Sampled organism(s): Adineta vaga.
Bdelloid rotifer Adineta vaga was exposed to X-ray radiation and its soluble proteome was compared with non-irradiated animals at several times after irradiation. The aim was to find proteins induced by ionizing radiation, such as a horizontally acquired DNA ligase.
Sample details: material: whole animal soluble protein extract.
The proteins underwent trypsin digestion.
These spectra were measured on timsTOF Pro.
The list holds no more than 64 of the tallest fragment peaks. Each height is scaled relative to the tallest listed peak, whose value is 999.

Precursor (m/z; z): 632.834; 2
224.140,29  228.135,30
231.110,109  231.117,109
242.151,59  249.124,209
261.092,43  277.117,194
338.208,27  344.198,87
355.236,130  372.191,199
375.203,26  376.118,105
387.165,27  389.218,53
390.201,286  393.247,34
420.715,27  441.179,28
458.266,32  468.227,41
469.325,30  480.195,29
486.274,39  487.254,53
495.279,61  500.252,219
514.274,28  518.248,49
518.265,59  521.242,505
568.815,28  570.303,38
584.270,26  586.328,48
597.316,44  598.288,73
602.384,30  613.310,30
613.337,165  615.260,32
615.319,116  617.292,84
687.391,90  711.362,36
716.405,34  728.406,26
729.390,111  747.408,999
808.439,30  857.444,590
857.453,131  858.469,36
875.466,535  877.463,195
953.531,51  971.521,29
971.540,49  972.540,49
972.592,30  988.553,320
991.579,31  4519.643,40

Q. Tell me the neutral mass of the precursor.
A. 1263.653 Da, obtained as 2 × (m/z − 1.00728).

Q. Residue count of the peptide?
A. The peptide has 10 residues.

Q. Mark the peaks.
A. int(IQ) at 242.15 | a2 at 249.12 | int(ME) at 261.09 | b2 at 277.12 | int(IQL) at 355.24 | b3-18 at 372.19 | int(FIQ) at 389.22 | b3 at 390.20 | y8-17^2 at 486.27 | b4-18 at 500.25 | b4 at 518.27 | y4 at 521.24 | b5-18 at 613.34 | y5-17 at 617.29 | y6-18 at 729.39 | y6 at 747.41 | b7-18 at 857.45 | b7 at 875.47 | y8-17 at 971.52 | y8 at 988.55

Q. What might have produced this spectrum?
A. EFIQLLMENK
Confidence in the match: 99%
Lower-ranked matches: none

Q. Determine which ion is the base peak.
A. m/z 747.408 is identified as y6, representing the last 6 residues (LLMENK), charge 1+.

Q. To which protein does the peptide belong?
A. EF-hand domain-containing protein (EDS130_LOCUS12085, A0A814CUS5, Adineta ricciae), residues 175 to 184 (not unique: other genes encoding it, 3).